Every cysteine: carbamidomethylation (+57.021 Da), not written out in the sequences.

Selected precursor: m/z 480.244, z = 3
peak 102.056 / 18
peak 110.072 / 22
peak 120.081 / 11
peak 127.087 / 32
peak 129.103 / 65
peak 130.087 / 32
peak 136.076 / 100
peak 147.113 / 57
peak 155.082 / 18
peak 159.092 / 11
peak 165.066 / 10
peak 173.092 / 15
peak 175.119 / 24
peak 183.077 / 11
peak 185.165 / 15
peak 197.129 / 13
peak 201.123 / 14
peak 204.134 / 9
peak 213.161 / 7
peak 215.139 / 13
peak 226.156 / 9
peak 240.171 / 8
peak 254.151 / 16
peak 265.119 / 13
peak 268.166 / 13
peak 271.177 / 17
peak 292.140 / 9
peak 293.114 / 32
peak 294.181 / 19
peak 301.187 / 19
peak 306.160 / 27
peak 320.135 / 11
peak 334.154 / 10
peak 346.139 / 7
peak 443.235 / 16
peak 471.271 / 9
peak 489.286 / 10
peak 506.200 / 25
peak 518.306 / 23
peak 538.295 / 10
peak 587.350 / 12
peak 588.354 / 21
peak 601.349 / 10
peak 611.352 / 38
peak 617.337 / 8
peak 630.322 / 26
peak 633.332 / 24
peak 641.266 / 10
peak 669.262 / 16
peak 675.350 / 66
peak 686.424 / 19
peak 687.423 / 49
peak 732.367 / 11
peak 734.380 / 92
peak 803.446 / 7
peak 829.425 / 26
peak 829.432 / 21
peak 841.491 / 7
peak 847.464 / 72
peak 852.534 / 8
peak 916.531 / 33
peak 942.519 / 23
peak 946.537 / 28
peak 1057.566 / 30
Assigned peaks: 102.056 a(1), 136.076 immonium Y, 173.092 a(2), 175.119 y(1), 183.077 b(2)-H2O, 346.139 b(3)-H2O, 518.306 y(4), 538.295 y(9)++, 633.332 y(5), 734.380 y(6), 847.464 y(7), 946.537 y(8), 1057.566 y(9)-H2O
Likeliest peptide: EAYEVLTDSQKR - very high
Modifications: none; Calculated mass: 1437.7100 Da; Bonds covered: 7 of 11; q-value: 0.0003; Protein: Chaperone protein DnaJ (dnaJ, A0A7H8U950); Residues: 52-63; Protein's organism: Enterobacter cloacae

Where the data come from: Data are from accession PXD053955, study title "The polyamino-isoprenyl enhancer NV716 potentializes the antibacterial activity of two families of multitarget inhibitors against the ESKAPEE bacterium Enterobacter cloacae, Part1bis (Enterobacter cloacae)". Organism: Enterobacter cloacae. Recorded for this sample: strain: ATCC 23355; material: cell lysate; extract: streptavidin enrichment of click-labelled proteins. Digestion: trypsin. Spectra were acquired on Q Exactive Plus. Fragment m/z values are singly charged equivalents where a charge could be assigned, and as recorded otherwise.